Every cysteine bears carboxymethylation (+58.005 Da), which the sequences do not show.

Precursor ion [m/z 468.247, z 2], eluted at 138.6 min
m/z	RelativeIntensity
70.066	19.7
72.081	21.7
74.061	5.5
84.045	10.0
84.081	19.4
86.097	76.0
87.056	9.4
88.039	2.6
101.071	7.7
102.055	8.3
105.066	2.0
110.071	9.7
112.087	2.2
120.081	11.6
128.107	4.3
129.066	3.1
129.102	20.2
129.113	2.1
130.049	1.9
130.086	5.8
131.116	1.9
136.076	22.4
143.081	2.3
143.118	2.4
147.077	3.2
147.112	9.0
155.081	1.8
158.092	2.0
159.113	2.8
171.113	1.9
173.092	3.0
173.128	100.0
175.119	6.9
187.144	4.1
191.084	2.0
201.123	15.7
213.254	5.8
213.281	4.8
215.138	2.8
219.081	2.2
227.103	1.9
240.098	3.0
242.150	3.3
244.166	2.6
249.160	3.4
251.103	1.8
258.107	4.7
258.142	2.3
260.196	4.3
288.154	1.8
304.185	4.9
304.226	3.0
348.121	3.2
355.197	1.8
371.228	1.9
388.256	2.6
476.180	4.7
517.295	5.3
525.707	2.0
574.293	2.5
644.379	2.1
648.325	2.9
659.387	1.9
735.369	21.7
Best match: SISMEQLK (99%)
PTMs: none
Chemical formula: C39H70N10O14S
Theoretical neutral mass: 934.4794 Da
Backbone bonds with an ion: 6 of 7
Measured neutral mass: 934.479 Da
Residues whose order the peaks leave open: S1-I2
Fragment ions: 147.112 [y1 +K] | 260.196 [y2 +L] | 388.256 [y3 +Q] | 517.295 [y4 +E] | 735.369 [y6 +SM] | 201.123 [b2 +SI] | 288.154 [b3 +S] | 129.102 [y1-H2O] | 130.086 [y1-NH3] | 371.228 [y3-NH3] | 173.128 [a2] | 191.084 [int(SM-CO)] | 219.081 [int(SM)] | 240.098 [int(EQ-H2O)] | 242.150 [int(QL)] | 258.107 [int(EQ)] | 348.121 [int(SME)] | 476.180 [int(SMEQ)] | 84.045 [imm E-H2O] | 84.081 [imm K-NH3] | 86.097 [imm L/I] | 101.071 [imm Q] | 102.055 [imm E]

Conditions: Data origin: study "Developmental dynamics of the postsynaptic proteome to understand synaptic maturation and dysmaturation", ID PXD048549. The study covers Callithrix jacchus and Mus musculus. The sample: health: normal; time: adult; extract: postsynaptic density fraction. Digestion was done with trypsin. Fragment spectra were generated by HCD and measured on Q Exactive HF-X.